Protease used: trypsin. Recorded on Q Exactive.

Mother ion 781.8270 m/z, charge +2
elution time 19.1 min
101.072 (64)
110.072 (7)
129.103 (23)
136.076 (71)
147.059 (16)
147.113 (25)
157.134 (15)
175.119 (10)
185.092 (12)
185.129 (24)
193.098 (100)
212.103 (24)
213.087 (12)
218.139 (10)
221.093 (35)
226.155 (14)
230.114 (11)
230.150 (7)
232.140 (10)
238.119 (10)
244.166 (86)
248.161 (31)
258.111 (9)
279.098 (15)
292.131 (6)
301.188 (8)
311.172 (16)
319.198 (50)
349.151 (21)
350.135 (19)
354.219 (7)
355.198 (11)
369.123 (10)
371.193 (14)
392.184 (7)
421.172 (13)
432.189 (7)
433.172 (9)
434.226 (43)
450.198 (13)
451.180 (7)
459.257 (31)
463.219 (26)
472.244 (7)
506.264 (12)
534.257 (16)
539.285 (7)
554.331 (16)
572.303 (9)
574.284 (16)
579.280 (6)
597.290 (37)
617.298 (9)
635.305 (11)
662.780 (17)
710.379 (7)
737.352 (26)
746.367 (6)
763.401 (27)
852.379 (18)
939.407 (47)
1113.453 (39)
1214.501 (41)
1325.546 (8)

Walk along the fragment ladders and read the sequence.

Precursor at m/z 781.8270 and 2+, hence neutral mass 1561.639 Da.

y fragments, read from the C-terminus, starting with one water and one proton (19.018):
y1 147.113: +128.095 = K
y2 244.166: +97.053 = P
y4 459.257: +215.091 = a gap consistent with N + T, or Q + S
y5 574.284: +115.027 = D
y6 737.352: +163.068 = Y
y7 852.379: +115.027 = D
y8 939.407: +87.028 = S
y9 1113.453: +174.046 = C(+71.04)
y10 1214.501: +101.048 = T
Gap between the last y ion and the whole peptide (MH+): 348.15 = an open gap

b series, read from the N-terminus, starting from a proton (1.007):
b2 221.093: +220.086 = a gap consistent with G + Y
b3 349.151: +128.058 = Q
b4 450.198: +101.047 = T

That gives [220.086 Da]QTC(pam)SDYD[215.091 Da]PK; these steps do not settle the rest.

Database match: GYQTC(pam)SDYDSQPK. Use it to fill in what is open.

- GY: calculated 220.085, observed 220.086
- SQ: calculated 215.091, observed 215.091
Whole peptide: calculated 1561.635 Da, measured 1561.639.

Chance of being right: 99%
What each peak is: 101.072 is imm(Q) | 129.103 is y1-H2O | 136.076 is imm(Y) | 147.113 is y1 | 193.098 is a2 | 212.103 is QT-H2O internal | 221.093 is b2 | 226.155 is y2-H2O | 230.114 is QT internal | 244.166 is y2 | 279.098 is DY internal | 292.131 is YQ internal | 349.151 is b3 | 355.198 is y3-NH3 | 432.189 is b4-H2O | 433.172 is b4-NH3 | 450.198 is b4 | 459.257 is y4 | 574.284 is y5 | 662.780 is y11-H2O++ | 737.352 is y6 | 852.379 is y7 | 939.407 is y8 | 1113.453 is y9 | 1214.501 is y10